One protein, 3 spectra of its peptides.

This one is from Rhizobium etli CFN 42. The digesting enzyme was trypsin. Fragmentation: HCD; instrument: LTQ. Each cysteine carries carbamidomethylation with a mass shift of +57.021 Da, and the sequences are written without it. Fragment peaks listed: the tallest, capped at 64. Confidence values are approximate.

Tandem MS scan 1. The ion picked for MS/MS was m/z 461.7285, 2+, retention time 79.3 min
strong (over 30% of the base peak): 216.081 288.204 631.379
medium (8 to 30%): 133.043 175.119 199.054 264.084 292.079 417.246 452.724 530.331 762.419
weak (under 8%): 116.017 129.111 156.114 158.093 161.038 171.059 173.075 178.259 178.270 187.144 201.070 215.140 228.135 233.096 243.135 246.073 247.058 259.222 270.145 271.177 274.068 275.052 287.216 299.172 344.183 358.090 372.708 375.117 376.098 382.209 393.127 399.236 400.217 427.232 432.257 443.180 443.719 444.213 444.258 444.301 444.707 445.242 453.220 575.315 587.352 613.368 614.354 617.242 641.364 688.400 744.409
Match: CMTLEIR (confidence 99%)
Fragment matches: 175.119: y1, 288.204: y2, 417.246: y3, 530.331: y4, 631.379: y5, 762.419: y6, 292.079: b2, 393.127: b3, 158.093: y1-NH3, 271.177: y2-NH3, 399.236: y3-H2O, 400.217: y3-NH3, 613.368: y5-H2O, 614.354: y5-NH3, 744.409: y6-H2O, 372.708: y6-H2O++, 274.068: b2-H2O, 375.117: b3-H2O, 617.242: b5-H2O, 133.043: a1, 264.084: a2, 452.724: parent-H2O++, 453.220: parent-NH3++, 187.144: int TL-CO, 215.140: int TL, 233.096: int MT, 243.135: int LE, 344.183: int TLE

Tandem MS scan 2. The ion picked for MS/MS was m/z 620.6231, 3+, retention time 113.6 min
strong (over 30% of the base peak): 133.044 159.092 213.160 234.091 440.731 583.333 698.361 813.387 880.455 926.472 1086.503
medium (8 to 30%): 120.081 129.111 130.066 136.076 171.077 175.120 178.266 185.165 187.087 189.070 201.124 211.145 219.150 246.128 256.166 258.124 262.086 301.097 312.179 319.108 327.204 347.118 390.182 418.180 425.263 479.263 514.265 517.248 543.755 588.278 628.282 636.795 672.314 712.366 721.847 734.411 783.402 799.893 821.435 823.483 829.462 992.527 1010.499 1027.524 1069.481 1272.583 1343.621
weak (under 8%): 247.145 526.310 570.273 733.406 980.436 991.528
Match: CTGVVAWCLDDGTIHR (confidence 99%)
Fragment matches: 175.120: y1, 312.179: y2, 425.263: y3, 526.310: y4, 583.333: y5, 698.361: y6, 813.387: y7, 926.472: y8, 1086.503: y9, 543.755: y9++, 1272.583: y10, 636.795: y10++, 1343.621: y11, 672.314: y11++, 721.847: y12++, 799.893: y14++, 262.086: b2, 319.108: b3, 418.180: b4, 517.248: b5, 588.278: b6, 1069.481: y9-NH3, 628.282: y10-NH3++, 301.097: b3-H2O, 570.273: b6-H2O, 133.044: a1, 234.091: a2, 390.182: a4, 256.166: int GVV, 258.124: int AW, 327.204: int GVVA, 347.118: int WC, 159.092: Imm-W

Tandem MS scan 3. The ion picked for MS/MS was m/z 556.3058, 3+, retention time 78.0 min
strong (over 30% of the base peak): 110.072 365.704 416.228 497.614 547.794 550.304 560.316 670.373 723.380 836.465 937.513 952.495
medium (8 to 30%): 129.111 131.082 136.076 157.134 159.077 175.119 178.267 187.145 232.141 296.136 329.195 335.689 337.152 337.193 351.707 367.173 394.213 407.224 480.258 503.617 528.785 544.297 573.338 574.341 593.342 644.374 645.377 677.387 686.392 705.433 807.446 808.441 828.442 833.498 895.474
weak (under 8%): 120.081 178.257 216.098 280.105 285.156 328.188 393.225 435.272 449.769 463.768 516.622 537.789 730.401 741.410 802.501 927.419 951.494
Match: TGHAILHTLYGQSLR (confidence 99%)
Fragment matches: 175.119: y1, 560.316: y5, 723.380: y6, 836.465: y7, 937.513: y8, 537.789: y9++, 686.392: y12++, 503.617: y13+++, 159.077: b2, 296.136: b3, 367.173: b4, 480.258: b5, 593.342: b6, 730.401: b7, 365.704: b7++, 416.228: b8++, 528.785: y9-H2O++, 677.387: y12-H2O++, 407.224: b8-H2O++, 463.768: b9-H2O++, 131.082: a2, 550.304: parent-H2O+++, 216.098: int QS, 435.272: int HAIL, 110.072: Imm-H, 136.076: Imm-Y

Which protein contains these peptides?
Succinate dehydrogenase flavoprotein subunit (sdhA, Q2K3E5).

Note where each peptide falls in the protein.
TGHAILHTLYGQSLR (154-168), CTGVVAWCLDDGTIHR (191-206), CMTLEIR (306-312).

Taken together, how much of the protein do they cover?
covered=38; length=613 residues; coverage=6%